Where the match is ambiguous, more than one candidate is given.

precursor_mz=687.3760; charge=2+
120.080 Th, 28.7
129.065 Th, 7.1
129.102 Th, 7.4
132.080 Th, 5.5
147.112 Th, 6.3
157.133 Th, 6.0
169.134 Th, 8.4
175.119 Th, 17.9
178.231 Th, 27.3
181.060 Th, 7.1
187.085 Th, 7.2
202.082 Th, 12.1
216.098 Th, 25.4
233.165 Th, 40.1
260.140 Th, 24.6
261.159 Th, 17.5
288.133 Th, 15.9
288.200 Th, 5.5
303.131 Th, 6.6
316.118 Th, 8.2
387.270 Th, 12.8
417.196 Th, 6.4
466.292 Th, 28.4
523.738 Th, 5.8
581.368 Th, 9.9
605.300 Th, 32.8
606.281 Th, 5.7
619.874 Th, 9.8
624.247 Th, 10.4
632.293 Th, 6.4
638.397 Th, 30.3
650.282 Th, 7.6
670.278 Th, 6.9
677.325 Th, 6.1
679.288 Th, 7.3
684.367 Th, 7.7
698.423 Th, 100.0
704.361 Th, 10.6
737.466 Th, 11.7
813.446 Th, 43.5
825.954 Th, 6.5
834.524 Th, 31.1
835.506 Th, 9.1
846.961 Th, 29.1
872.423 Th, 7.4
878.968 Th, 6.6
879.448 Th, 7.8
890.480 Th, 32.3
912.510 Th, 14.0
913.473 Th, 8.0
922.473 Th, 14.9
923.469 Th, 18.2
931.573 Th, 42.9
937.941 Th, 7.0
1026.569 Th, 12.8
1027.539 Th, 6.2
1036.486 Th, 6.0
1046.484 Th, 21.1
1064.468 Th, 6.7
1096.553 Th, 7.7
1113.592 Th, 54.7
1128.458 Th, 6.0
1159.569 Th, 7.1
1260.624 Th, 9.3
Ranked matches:
1) FLSNVDPVDVLR | 99%
Modifications: none
Elemental formula: C62H100N16O19
Calculated mass: 1372.7351 Da
Precursor mass error: +1.7 ppm
Matched intensity: 35%
Residues the ladder does not order: F1-L2, P7-D9
Ions assigned: 175.119 -> y(1) | 288.200 -> y(2) | 387.270 -> y(3) | 698.423 -> y(6) | 813.446 -> y(7) | 912.510 -> y(8) | 1026.569 -> y(9) | 1113.592 -> y(10) | 261.159 -> b(2) | 1096.553 -> y(10)-NH3 | 233.165 -> a(2) | 120.080 -> imm F

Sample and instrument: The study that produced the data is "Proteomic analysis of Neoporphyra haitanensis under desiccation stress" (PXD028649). Species of origin: Pyropia haitanensis. The protease used was trypsin. The peptide ions were fragmented by HCD; the mass spectrometer was Orbitrap Fusion Lumos.